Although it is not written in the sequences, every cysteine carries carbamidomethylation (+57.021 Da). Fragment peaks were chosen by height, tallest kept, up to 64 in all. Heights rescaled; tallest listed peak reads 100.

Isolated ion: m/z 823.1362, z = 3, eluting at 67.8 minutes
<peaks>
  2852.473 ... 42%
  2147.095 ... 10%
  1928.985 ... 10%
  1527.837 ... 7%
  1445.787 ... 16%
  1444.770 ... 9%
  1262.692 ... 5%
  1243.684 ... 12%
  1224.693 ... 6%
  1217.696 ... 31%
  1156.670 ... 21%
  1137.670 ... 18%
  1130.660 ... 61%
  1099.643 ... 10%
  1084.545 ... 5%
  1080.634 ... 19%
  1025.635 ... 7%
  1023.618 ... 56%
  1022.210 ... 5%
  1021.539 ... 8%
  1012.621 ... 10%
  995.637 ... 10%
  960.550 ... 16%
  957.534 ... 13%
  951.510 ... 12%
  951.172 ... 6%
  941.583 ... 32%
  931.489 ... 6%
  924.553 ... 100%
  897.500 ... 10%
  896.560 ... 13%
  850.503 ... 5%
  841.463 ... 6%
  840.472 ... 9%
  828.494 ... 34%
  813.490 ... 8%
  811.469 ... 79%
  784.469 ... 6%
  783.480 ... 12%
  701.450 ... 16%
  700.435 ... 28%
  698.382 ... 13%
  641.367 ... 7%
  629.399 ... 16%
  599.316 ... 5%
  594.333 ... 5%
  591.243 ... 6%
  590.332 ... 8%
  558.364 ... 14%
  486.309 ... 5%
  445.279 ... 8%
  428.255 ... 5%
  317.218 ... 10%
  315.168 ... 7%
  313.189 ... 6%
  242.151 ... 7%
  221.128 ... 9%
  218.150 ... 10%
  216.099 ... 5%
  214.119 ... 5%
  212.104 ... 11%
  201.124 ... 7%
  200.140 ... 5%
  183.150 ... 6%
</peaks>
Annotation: 218.150 is y2+ | 317.218 is y3+ | 445.279 is y4+ | 558.364 is y5+ | 629.399 is y6+ | 700.435 is y7+ | 828.494 is y8+ | 941.583 is y9+ | 1012.621 is y10+ | 1099.643 is y11+ | 1156.670 is y12+ | 1243.684 is y13+ | 1444.770 is y16+ | 641.367 is b5+ | 698.382 is b6+ | 811.469 is b7+ | 924.553 is b8+ | 1023.618 is b9+ | 1080.634 is b10+ | 1137.670 is b11+ | 1224.693 is b12+ | 200.140 is y2-H2O+ | 201.124 is y2-NH3+ | 428.255 is y4-NH3+ | 896.560 is a8+ | 214.119 is internal-VGG | 216.099 is internal-GSA | 242.151 is internal-LQ | 313.189 is internal-ALQ
Peptide: IIREEGILVGGSSGSALQAALQVAK [high]
Molecular formula: C107H187N31O35 | Precursor error: +2.5 ppm | Intensity explained: 58% | Backbone bonds with an ion: 19 of 24 | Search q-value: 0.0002 | Protein match: Cystathionine beta-synthase (CYS4, Q59T95) | Residues: 271-295 | Measured neutral mass: 2466.387 Da | Residues the ladder does not order: I1-E5, A24-K25

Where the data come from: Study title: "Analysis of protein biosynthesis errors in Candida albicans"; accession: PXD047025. The sample derives from Candida albicans. The digesting enzyme was trypsin. Instrument = Q Exactive.